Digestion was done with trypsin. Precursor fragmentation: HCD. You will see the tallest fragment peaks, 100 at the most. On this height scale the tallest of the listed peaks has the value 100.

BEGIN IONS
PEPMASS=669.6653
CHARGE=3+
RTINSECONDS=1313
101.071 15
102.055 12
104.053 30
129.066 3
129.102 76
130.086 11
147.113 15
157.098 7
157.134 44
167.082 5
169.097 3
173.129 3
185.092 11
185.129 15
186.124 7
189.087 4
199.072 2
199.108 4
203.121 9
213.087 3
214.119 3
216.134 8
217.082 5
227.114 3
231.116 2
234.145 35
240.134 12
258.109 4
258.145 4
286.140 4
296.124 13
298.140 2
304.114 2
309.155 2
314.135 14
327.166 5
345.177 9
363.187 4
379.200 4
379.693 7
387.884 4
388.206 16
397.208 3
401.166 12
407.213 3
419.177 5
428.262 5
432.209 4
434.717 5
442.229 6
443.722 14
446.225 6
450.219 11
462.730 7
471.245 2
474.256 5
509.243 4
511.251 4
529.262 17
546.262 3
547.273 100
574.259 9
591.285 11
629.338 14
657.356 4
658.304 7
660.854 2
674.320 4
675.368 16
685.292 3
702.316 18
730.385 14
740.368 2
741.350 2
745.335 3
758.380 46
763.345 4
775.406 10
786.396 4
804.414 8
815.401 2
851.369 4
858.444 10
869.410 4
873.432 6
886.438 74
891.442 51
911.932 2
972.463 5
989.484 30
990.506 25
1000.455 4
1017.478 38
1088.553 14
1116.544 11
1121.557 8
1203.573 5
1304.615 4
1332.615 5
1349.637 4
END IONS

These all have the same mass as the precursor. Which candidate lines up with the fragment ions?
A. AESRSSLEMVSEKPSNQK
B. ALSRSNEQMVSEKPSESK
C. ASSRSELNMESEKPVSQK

B
Match counts for b and y ions: 1 for A, 24 for B and 1 for C.

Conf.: 0.99
Assignments:
y5 547.273
y1-H2O 129.102
b8 886.438
y8 891.442
b7 758.380
a2 157.134
b9 1017.478
y2 234.145
M immonium 104.053
a9 989.484
y9 990.506
y5-H2O 529.262
y6 675.368
b2 185.129
Q immonium 101.071
y1 147.113
b6 629.338
a10 1088.553
b8++ 443.722
a7 730.385
internal PSE 314.135
internal PSE-H2O 296.124
internal PSES 401.166
internal EK-H2O 240.134
E immonium 102.055
y4 450.219
b10 1116.544
y1-NH3 130.086
internal PS 185.092
a8 858.444
y3-H2O 345.177
internal MV-CO 203.121
y2-H2O 216.134
y7 804.414
y10 1121.557
internal PS-CO 157.098
b7++ 379.693
b12-NH3++ 658.304
internal SEKP 442.229
y8++ 446.225
y8-H2O 873.432
internal SE 217.082
b8-H2O++ 434.717
b12 1332.615
b11 1203.573
internal PS-H2O 167.082
b4 428.262
y7-H2O 786.396
y6-H2O 657.356
y4-H2O 432.209
internal EK 258.145
b8-NH3 869.410
y3 363.187
b9++ 509.243
internal EQ 258.109
b9-NH3 1000.455
internal SE-CO 189.087
internal SE-H2O 199.072
b7-H2O 740.368
internal SES 304.114
y16++ 911.932
internal MV 231.116
b7-NH3 741.350